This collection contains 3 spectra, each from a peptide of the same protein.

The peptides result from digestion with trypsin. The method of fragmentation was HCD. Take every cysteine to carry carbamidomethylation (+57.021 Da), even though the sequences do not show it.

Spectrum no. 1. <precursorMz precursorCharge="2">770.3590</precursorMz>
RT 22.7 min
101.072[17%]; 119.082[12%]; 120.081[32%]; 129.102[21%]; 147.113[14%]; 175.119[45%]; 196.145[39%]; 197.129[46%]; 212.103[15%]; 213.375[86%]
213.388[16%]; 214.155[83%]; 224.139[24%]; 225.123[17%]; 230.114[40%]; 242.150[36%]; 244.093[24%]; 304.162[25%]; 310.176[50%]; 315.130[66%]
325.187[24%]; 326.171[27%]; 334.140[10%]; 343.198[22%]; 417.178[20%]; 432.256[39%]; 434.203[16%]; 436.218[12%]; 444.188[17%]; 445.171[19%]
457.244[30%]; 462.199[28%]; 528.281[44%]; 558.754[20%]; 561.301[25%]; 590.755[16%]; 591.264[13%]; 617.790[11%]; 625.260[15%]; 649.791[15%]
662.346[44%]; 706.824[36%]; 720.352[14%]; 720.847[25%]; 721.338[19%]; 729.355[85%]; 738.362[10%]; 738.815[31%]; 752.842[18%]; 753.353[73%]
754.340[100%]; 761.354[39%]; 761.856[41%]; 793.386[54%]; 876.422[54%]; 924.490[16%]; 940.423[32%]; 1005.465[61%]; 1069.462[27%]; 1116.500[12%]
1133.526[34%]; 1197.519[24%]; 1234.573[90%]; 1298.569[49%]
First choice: QLTQEM[Oxidation]MTEKER
Reliability: high, 98%
Explained peaks: 101.072 a1 | 175.119 y1 | 214.155 a2 | 224.139 b2-H2O | 225.123 b2-NH3 | 242.150 b2 | 304.162 y2 | 325.187 b3-H2O | 326.171 b3-NH3 | 343.198 b3 | 432.256 y3 | 462.199 y7-NH3²⁺ | 561.301 y4 | 590.755 y9-NH3²⁺ | 617.790 y10-CH4SO²⁺ | 649.791 y10²⁺ | 662.346 y5 | 738.362 p-CH4SO²⁺ | 761.354 p-H2O²⁺ | 761.856 p-H2O²⁺+i | 793.386 y6 | 876.422 y7-CH4SO | 940.423 y7 | 1005.465 y8-CH4SO | 1069.462 y8 | 1133.526 y9-CH4SO | 1197.519 y9 | 1234.573 y10-CH4SO | 1298.569 y10

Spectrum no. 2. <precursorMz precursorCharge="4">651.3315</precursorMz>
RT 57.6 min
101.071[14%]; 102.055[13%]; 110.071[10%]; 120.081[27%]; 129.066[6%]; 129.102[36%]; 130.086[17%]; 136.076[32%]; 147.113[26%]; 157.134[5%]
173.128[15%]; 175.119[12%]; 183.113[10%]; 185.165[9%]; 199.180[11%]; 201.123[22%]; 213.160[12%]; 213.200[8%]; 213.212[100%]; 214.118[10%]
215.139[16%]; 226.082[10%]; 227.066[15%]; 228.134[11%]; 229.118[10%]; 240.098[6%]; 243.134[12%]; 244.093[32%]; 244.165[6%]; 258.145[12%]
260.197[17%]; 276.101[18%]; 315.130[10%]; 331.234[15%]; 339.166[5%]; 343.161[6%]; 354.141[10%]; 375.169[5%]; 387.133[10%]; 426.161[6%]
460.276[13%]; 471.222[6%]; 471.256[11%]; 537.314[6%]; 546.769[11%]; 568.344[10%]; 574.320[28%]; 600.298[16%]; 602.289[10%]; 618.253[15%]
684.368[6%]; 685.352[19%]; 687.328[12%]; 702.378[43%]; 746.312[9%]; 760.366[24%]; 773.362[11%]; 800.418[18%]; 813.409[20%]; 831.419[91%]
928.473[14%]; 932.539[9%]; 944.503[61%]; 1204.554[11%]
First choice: VNKEESLQM[Oxidation]QVQDILEQNEALK
Reliability: high, 99%
Explained peaks: 101.071 Imm-Q | 102.055 Imm-E | 129.102 y1-H2O | 130.086 y1-NH3 | 147.113 y1 | 173.128 int. SL-CO | 183.113 int. SL-H2O | 201.123 int. SL | 214.118 b2 | 215.139 int. LE-CO | 228.134 int. QV | 229.118 int. DI | 243.134 int. LE | 244.093 int. QD | 258.145 int. KE | 260.197 y2 | 276.101 int. QM[Oxidation] | 315.130 int. NEA | 331.234 y3 | 343.161 int. VQD | 375.169 int. M[Oxidation]QV | 460.276 y4 | 471.222 int. QVQD | 471.256 b4 | 574.320 y5 | 600.298 b5 | 602.289 b10²⁺ | 684.368 y6-H2O | 685.352 y6-NH3 | 687.328 b6 | 702.378 y6 | 773.362 b13²⁺ | 800.418 b7 | 813.409 y7-H2O | 831.419 y7 | 928.473 b8 | 944.503 y8

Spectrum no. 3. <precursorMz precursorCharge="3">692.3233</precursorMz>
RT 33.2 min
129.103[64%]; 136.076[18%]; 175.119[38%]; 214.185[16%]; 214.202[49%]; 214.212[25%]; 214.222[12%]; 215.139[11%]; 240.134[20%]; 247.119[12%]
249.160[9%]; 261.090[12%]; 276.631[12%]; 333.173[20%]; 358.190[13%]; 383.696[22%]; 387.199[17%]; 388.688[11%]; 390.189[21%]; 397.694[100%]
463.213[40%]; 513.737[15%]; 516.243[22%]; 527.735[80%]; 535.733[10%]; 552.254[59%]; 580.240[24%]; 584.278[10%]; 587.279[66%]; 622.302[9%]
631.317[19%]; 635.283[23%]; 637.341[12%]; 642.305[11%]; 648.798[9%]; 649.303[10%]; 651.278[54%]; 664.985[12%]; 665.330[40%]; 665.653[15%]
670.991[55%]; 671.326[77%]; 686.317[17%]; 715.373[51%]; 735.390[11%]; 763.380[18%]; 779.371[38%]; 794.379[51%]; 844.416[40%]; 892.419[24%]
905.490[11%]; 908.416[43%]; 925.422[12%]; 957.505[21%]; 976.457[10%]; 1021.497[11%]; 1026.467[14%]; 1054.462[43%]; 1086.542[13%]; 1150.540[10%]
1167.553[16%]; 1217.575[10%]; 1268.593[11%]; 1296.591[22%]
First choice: EREHLEMELEKAEM[Oxidation]ER
Reliability: fairly high, 95%
Explained peaks: 175.119 y1 | 261.090 int. EM | 276.631 b4²⁺ | 333.173 b5²⁺ | 358.190 y6-CH4SO²⁺ | 387.199 a3 | 388.688 b6-H2O²⁺ | 390.189 y6²⁺ | 397.694 b6²⁺ | 463.213 b7²⁺ | 516.243 y4-CH4SO | 527.735 b8²⁺ | 552.254 b4 | 580.240 y4 | 584.278 b9²⁺ | 587.279 y5-CH4SO | 648.798 b10²⁺ | 649.303 b10²⁺+i | 651.278 y5 | 670.991 p-CH4SO³⁺ | 671.326 p-CH4SO³⁺+i | 686.317 p-H2O³⁺ | 715.373 y6-CH4SO | 779.371 y6 | 794.379 b6 | 844.416 y7-CH4SO | 908.416 y7 | 925.422 b7 | 957.505 y8-CH4SO | 1021.497 y8 | 1026.467 a8 | 1054.462 b8 | 1086.542 y9-CH4SO | 1150.540 y9 | 1167.553 b9 | 1268.593 a10 | 1296.591 b10

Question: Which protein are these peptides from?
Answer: Kinectin (KTN1, Q86UP2, Homo sapiens).

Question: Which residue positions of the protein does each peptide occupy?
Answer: QLTQEMMTEKER (357-368), VNKEESLQMQVQDILEQNEALK (561-582), EREHLEMELEKAEMER (1205-1220).

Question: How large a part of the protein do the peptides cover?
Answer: Sequence coverage: 50/1357 residues, 4%.